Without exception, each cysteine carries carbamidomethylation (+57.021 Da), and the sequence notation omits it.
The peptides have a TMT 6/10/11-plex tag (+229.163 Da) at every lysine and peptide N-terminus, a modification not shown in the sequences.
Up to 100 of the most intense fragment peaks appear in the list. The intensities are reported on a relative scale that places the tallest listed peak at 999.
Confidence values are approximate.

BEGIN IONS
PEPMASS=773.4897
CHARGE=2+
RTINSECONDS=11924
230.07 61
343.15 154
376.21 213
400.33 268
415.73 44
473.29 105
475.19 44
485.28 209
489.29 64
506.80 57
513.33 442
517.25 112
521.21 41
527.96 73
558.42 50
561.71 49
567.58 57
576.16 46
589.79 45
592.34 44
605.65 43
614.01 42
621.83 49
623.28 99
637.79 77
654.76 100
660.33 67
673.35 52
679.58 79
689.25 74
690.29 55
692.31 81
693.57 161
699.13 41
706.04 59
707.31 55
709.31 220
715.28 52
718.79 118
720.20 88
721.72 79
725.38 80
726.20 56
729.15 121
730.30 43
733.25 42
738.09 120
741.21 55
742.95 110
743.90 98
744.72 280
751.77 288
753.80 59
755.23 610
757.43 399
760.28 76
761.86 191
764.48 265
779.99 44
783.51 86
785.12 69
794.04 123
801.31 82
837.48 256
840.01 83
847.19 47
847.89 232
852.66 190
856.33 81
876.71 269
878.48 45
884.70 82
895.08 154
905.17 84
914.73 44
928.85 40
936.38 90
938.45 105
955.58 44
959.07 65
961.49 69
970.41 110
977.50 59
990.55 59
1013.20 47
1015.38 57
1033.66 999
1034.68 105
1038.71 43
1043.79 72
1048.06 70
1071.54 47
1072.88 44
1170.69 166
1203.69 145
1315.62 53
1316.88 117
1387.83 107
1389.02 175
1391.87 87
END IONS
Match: LGLPVFNTVK, 0.99
PTMs: only the fixed ones; Chemical formula: C68[13C]8H126N14[15N]2O17; Calculated monoisotopic mass: 1544.9696 Da; Precursor mass error: -3.1 ppm; Matched intensity: 32%; Species: Rattus norvegicus; Termini: one end was not made by the enzyme; Order not fixed by the main ion series: P4-V5, F6-T8
Fragment assignments: b1 (343.15) | y1 (376.21) | b2 (400.33) | y2 (475.19) | a3 (485.28) | b3 (513.33) | y7++ (517.25) | y3-H2O (558.42) | b4-H2O (592.34) | y4-NH3 (673.35) | b5 (709.31) | prec-H2O++ (764.48) | y5 (837.48) | y7 (1033.66) | y7 M+1 (1034.68) | b8 (1071.54) | b9 (1170.69) | y9 (1203.69)

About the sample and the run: The sample was obtained from Rattus norvegicus. Conditions of this sample: strain: Han Wistar (RjHan:WI); time: 12 weeks on diet; diet: CDAA and CSAA animals mixed in one TMT plex. Protease: trypsin. Fragmentation by CID; spectra measured on Orbitrap Fusion Lumos. Fragments were measured at unit resolution, so match them within 0.5 m/z.